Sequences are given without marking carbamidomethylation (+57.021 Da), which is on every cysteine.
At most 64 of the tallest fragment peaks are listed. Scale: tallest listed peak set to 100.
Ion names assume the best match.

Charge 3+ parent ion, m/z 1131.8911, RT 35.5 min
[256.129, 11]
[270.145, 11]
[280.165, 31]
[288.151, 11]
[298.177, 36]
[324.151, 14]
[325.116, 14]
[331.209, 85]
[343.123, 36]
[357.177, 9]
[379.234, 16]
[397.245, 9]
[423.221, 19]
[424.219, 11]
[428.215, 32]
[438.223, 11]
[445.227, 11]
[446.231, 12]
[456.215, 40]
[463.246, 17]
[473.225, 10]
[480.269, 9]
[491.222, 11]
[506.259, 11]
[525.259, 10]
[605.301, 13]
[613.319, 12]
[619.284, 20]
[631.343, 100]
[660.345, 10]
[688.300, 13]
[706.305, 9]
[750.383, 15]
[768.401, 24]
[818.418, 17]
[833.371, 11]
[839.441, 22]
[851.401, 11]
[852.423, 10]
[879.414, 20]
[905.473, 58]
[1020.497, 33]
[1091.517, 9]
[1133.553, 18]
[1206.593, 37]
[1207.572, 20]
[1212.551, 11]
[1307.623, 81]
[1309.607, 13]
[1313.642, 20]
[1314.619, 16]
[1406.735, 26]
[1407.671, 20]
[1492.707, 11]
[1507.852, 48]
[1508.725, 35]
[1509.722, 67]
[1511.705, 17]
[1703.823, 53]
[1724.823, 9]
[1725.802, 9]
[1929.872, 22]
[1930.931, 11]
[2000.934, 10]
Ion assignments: 463.246 -> y(4); 631.343 -> y(6) +PA; 768.401 -> y(7) +H; 839.441 -> y(8) +A; 1313.642 -> y(12); 1509.722 -> y(14) +PV; 1724.823 -> y(16) +SQ; 446.231 -> y(4)-17; 613.319 -> y(6)-18; 750.383 -> y(7)-18; 1492.707 -> y(14)-17; 343.123 -> b(4)-17; 456.215 -> b(5)-17; 619.284 -> b(6)-17; 706.305 -> b(7)-17; 818.418 -> b(8)-18; 1091.517 -> b(11)-18; 270.145 -> int. PAT; 280.165 -> int. PVT-18; 298.177 -> int. PVT
Sequence: QSSGLYSLSSVVSVTSSSQPVTCNVAHPATNTK
Estimated confidence: 60%
Observed mass: 3392.651 Da

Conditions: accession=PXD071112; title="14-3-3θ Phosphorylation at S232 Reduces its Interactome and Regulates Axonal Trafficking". Sample: Mus musculus. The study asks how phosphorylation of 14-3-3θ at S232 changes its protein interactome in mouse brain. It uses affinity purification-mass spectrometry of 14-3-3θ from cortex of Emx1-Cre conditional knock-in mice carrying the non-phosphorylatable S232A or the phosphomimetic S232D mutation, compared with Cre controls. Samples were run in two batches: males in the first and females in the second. Experimental condition: material: cerebral cortex; genotype: 14-3-3θ S232D knock-in; sex: female; time: 3 months of age; extract: anti-14-3-3θ immunoprecipitation. Digestion was done with trypsin. The instrument in this experiment was LTQ Orbitrap Velos; ions were fragmented by HCD.